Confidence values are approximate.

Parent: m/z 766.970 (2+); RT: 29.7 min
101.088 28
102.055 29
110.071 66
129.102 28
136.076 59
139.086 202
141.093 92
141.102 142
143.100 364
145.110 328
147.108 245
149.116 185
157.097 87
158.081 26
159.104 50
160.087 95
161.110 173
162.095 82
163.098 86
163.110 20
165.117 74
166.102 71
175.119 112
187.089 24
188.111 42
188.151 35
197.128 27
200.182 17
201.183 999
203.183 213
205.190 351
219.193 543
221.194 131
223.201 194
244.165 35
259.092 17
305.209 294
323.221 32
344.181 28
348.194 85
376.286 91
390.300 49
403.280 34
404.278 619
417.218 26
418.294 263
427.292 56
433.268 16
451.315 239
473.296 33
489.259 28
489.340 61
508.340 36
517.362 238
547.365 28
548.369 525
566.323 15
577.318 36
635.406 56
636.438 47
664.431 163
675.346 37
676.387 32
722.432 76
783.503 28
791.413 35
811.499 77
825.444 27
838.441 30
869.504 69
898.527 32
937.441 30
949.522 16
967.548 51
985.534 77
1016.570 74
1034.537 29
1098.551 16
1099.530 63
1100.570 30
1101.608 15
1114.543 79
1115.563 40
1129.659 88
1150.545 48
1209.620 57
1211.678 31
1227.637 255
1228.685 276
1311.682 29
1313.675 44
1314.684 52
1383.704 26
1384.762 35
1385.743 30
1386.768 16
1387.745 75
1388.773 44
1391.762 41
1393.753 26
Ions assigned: 451.315 = y1 | 548.369 = y2 | 635.406 = y3 | 722.432 = y4 | 869.504 = y5 | 1016.570 = y6 | 1129.659 = y7 | 404.278 = b1 | 517.362 = b2 | 664.431 = b3 | 811.499 = b4 | 898.527 = b5 | 967.548 = b6-18 | 376.286 = a1 | 636.438 = a3 | 783.503 = a4 | 305.209 = whole tag
Peptide: [+304.2054]-VLFFSSPK[+304.2054] - 0.99
Calculated mass: 1531.9224 Da
Backbone bonds with an ion: 7 of 7
Observed mass: 1531.925 Da
Likely co-fragmented peptide: [+304.2054]-GTGGVDTASVGGVFDISNADR [z=3] - 175.119 = y1 | 577.318 = b4 | 676.387 = b5 | 791.413 = b6 | 1150.545 = y11

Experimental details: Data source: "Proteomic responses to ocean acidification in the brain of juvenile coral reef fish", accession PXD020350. Derived from Acanthochromis polyacanthus. For digestion, trypsin was used. The mass spectrometer used for acquisition was Q Exactive HF.